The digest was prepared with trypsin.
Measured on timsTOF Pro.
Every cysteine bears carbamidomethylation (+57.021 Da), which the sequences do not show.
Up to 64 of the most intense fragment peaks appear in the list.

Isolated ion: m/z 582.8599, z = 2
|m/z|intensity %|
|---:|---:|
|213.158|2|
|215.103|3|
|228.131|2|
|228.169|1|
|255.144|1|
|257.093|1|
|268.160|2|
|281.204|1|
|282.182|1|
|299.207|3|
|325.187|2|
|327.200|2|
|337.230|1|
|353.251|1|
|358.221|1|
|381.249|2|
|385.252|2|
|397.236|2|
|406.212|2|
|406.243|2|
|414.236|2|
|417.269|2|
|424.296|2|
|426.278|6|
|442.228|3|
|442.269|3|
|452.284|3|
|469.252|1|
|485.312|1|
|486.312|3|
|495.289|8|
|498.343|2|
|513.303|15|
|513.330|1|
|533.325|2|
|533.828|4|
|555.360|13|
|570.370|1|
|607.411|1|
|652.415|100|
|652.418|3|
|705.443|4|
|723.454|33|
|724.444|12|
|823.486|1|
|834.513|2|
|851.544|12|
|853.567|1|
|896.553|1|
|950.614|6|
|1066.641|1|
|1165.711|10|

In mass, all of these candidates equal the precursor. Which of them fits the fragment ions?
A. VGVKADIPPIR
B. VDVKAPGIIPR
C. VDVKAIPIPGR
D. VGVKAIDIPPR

Best fit: B
b and y ions with a match: 2 for A, 12 for B, 9 for C and 1 for D.

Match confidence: 0.99
Interpreted peaks:
ion	m/z
y6	652.42
y7	723.45
b5	513.30
y5	555.36
y8	851.54
b5-H2O	495.29
y9	950.61
y8++	426.28
b2	215.10
internal VKA	299.21
b4	442.27
y3	385.25
y10++	533.33
b7-H2O++	325.19
internal DVKA	414.24
y8-NH3	834.51
internal PGII	381.25
y4	498.34
y2-NH3	255.14
internal VK	228.17
a5	485.31